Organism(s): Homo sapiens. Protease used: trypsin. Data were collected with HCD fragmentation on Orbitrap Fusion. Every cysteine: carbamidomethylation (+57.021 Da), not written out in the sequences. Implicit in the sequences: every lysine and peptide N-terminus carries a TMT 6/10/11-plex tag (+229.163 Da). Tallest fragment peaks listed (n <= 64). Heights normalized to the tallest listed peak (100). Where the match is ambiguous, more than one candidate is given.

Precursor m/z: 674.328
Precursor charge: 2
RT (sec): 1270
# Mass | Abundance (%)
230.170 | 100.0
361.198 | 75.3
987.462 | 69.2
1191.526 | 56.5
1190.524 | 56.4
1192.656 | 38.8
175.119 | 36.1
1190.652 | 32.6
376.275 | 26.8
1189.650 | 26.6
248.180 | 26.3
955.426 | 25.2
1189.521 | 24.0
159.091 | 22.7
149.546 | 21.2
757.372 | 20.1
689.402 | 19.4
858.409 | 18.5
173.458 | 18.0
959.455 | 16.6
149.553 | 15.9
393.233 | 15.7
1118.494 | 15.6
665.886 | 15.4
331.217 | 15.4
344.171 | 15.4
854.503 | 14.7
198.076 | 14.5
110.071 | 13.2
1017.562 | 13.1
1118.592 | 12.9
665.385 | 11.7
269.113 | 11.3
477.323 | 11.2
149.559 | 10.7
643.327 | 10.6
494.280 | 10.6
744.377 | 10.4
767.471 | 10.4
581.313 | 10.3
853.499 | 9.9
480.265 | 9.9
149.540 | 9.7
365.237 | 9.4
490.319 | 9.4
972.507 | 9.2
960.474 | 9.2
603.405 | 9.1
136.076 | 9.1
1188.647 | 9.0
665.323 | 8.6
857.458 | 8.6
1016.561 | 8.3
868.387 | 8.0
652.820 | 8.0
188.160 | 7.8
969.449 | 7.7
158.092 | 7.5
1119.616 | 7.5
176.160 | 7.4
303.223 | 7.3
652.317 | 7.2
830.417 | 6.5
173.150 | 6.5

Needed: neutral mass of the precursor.
1346.641 Da, i.e. (m/z − 1.00728) × 2.

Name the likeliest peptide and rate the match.
YSYNTEWR, high, 99%

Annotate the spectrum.
y1 = 175.119, y2 = 361.198, y6 = 868.387, y7 = 955.426, b1 = 393.233, b2 = 480.265, b3 = 643.327, b4 = 757.372, b6 = 987.462, y1-NH3 = 158.092, y2-NH3 = 344.171, b6-H2O = 969.449, a1 = 365.237, parent-H2O++ = 665.323, imm Y = 136.076, imm W = 159.091, tag ion = 230.170
Probable second peptide in the scan: TYSYLNK [z=2] - y1 = 376.275, y2 = 490.319, b2 = 494.280, b3 = 581.313, y3 = 603.405, b4 = 744.377, y5 = 853.499, b5 = 857.458, y6 = 1016.561